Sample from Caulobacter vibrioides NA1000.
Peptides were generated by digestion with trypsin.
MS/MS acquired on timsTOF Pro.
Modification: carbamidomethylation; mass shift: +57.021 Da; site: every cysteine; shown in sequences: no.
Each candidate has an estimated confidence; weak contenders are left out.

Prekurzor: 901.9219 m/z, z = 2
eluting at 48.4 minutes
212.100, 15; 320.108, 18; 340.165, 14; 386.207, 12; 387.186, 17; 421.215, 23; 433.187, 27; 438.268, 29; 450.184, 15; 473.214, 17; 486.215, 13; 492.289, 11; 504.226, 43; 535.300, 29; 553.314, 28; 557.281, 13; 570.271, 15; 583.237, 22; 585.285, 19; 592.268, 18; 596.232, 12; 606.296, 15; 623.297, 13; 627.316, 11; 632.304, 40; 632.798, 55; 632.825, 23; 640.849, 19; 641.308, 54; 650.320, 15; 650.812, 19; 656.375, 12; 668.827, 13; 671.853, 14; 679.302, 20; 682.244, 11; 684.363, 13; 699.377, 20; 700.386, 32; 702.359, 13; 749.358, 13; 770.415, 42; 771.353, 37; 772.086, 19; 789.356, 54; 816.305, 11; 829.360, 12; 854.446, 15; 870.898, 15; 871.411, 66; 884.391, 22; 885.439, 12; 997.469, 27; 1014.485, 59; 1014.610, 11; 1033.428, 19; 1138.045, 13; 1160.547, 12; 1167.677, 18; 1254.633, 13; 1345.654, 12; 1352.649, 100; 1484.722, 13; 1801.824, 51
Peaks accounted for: b13-18 at 1352.649; b9 at 1014.485; y8 at 789.356; y5 at 504.226; b7 at 770.415; y8-18 at 771.353; internal-PNLI at 438.268; b9-17 at 997.469; y4 at 433.187; b4-18 at 421.215; b6 at 699.377; y10 at 1033.428; internal-PTSALD at 585.285; y3 at 320.108; internal-SALD at 387.186; b2 at 212.100; y5-18 at 486.215; internal-PNLIFA at 656.375; b8 at 885.439
Shortlist:
1. NPNLIFADEPTSALDGE - very high
Modifications: none; Chemical formula: C78H119N19O30; Precursor error: -4.3 ppm; Explained intensity: 39%; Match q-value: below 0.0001; Source protein: ABC transporter ATP-binding protein (CCNA_02173, A0A0H3C9Q6); Protein positions: 172-188; Species: Caulobacter vibrioides; Neutral mass: 1801.829 Da; Peptide ends: one end was not made by the enzyme; Residues whose order the peaks leave open: N1-P2, N3-F6, P10-S12, D15-E17